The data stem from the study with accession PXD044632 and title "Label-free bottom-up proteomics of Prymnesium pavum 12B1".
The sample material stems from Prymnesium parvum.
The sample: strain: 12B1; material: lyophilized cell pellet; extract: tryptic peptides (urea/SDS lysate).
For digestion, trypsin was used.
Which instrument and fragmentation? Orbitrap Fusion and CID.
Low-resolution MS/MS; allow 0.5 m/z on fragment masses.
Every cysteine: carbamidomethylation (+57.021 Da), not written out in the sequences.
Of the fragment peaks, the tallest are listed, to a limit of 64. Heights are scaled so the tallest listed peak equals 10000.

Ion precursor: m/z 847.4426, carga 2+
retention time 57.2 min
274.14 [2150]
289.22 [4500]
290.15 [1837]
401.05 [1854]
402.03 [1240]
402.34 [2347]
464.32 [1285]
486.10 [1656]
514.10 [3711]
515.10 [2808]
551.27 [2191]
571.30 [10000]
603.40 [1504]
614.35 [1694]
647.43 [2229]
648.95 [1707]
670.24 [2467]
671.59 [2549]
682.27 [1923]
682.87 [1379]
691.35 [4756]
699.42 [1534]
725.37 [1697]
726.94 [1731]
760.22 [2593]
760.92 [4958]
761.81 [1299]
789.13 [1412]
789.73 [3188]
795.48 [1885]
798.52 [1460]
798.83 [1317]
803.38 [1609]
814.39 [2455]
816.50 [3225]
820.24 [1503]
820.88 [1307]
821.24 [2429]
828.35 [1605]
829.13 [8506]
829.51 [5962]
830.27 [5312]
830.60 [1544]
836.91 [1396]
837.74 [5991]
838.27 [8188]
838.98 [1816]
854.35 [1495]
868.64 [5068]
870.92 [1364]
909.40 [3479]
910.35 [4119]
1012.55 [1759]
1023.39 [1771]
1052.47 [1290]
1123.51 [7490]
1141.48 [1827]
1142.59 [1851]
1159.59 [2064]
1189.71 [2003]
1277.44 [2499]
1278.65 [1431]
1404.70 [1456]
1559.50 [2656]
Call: AVAAPSANGSPTVPAEVR (prob. 90%)
Modified residues: none
Molecular formula: C72H120N22O25
Calculated mass: 1692.8795 Da
Matched intensity: 26%
Backbone bonds with an ion: 7 of 17
From protein: MobA-like NTP transferase domain-containing protein (AB1Y20_001037, A0AB34KA89)
Residues: 10-27
Stretches of unproven order: A1-A3, P5-N8, G9-S10, P11-T12, P14-E16, V17-R18
Fragment annotation:
  571.30 y5
  838.27 precursor-H2O++
  1123.51 b13
  868.64 y8
  691.35 y14++
  670.24 y6
  274.14 y2
  682.27 b8
  1012.55 y10
  726.94 y15++